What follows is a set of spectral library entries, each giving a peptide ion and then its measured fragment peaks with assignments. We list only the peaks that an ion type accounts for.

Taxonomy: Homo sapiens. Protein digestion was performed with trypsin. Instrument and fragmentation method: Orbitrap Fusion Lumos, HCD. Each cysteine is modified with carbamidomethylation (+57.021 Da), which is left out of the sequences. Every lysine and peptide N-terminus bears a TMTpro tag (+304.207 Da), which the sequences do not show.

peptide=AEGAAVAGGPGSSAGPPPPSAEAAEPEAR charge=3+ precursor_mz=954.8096
155.081 16 internal GP
175.119 9 y1
195.112 7 internal PP
212.103 7 internal GGP
224.102 11 internal PGS-H2O
242.113 10 internal PGS
246.156 24 y2
269.124 7 internal GGPG
376.251 14 b1
455.225 7 y4-NH3
472.251 68 y4
505.294 14 b2
562.315 8 b3
564.270 10 y11++
601.293 10 y5
605.358 7 a4
612.796 68 y12++
633.353 35 b4
661.322 46 y13++
672.331 8 y6
676.395 7 a5
704.390 92 b5
709.849 62 y14++
710.350 64 y14++ isotope
743.367 18 y7
775.464 9 a6
803.458 100 b6
872.411 10 y8
874.495 87 b7
931.517 54 b8
943.447 8 y9
988.538 94 b9
1030.480 9 y10
1127.531 41 y11
1142.613 8 b11
1224.585 69 y12
1229.646 8 b12
1298.663 6 b13-H2O
1316.674 6 b13
1321.638 77 y13
1369.702 8 b14-H2O
1387.714 12 b14
1418.690 93 y14
1426.724 7 b15-H2O
1444.735 35 b15
1475.712 67 y15
1546.748 23 y16
1633.779 13 y17
Estimated probability: 99%

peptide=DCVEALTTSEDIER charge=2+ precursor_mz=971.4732
175.119 75 y1
305.214 14 tag ion
417.245 87 y3
420.241 65 b1
532.272 28 y4
580.275 18 b2
679.340 21 b3
748.346 17 y6
808.381 49 b4
849.393 19 y7
879.419 59 b5
950.439 32 y8
962.467 55 precursor-H2O++
992.504 41 b6
1063.525 25 y9
1093.552 17 b7
1134.564 58 y10
1263.605 41 y11
1362.671 26 y12
1522.703 100 y13
1525.695 18 b11
Estimated probability: 99%

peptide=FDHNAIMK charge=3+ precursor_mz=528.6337
110.071 30 immonium H
120.081 1 immonium F
158.092 3 internal NA-CO
186.087 2 internal NA
252.109 3 internal HN
299.171 2 internal NAI
305.214 5 tag ion
343.683 3 b3-H2O++
352.688 55 b3++
400.704 9 b4-H2O++
409.709 100 b4++
436.223 5 b5-H2O++
436.715 2 b5-NH3++
445.228 50 b5++
451.320 33 y1
452.283 4 b1
501.770 3 b6++
567.310 53 b2
582.360 60 y2
676.376 4 a3
695.444 21 y3
704.369 13 b3
766.481 12 y4
818.412 2 b4
880.523 4 y5
889.448 2 b5
Estimated probability: 99%

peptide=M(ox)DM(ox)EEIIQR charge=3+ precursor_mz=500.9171
175.119 33 y1
241.082 4 internal EE-H2O
242.150 6 internal IQ
259.093 5 internal EE
263.070 4 internal DM(ox)
277.085 4 internal M(ox)E
286.151 20 y2-NH3
303.178 31 y2
305.215 14 tag ion
399.235 7 y3-NH3
416.262 69 y3
452.250 47 b1
479.585 5 precursor-CH4SO+++
503.279 34 b2-CH4SO
529.346 86 y4
567.277 100 b2
640.378 17 y5-H2O
650.315 9 b3-CH4SO
658.388 57 y5
714.312 12 b3
769.420 22 y6-H2O
779.357 7 b4-CH4SO
787.431 44 y6
843.355 9 b4
908.399 9 b5-CH4SO
972.397 10 b5
Estimated probability: 99%